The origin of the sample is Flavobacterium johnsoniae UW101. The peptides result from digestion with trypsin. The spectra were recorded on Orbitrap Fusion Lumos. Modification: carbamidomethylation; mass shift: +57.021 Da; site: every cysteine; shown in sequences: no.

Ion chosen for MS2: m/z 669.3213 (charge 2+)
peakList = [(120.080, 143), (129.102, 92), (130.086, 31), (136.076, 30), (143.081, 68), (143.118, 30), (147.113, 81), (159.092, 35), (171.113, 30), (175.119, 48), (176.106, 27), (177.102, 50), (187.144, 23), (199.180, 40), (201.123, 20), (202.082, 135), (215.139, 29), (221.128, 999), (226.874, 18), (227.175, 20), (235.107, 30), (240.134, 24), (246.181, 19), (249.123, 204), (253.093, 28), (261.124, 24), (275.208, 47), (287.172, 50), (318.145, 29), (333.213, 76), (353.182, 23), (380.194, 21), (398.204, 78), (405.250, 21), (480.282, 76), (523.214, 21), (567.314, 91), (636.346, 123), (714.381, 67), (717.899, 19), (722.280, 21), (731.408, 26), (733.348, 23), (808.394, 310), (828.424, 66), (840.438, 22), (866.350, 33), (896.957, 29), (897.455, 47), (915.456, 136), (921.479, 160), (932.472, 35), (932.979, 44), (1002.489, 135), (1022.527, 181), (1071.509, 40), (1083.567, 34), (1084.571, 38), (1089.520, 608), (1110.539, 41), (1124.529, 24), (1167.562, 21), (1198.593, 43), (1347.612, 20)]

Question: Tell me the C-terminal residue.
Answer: Lysine, symbol K.

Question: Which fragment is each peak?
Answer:
147.113: y1+ +K
246.181: y2+ +V
333.213: y3+ +S
480.282: y4+ +F
567.314: y5+ +S
714.381: y6+ +F
828.424: y7+ +N
915.456: y8+ +S
1002.489: y9+ +S
1089.520: y10+ +S
249.123: b2+ +TF
129.102: y1-H2O+
130.086: y1-NH3+
1071.509: y10-H2O+
318.145: b3-H2O+
221.128: a2+
202.082: internal SN
235.107: internal FS
120.080: imm F

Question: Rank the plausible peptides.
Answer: TFSSSNFSFSVK (almost certain, 99%)

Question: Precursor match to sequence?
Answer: Computed m/z 669.3222, giving -1.4 ppm error.

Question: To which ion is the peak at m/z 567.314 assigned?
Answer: The peak at m/z 567.314 is assigned to y5+, which represents the last 5 residues (SFSVK), charge 1+.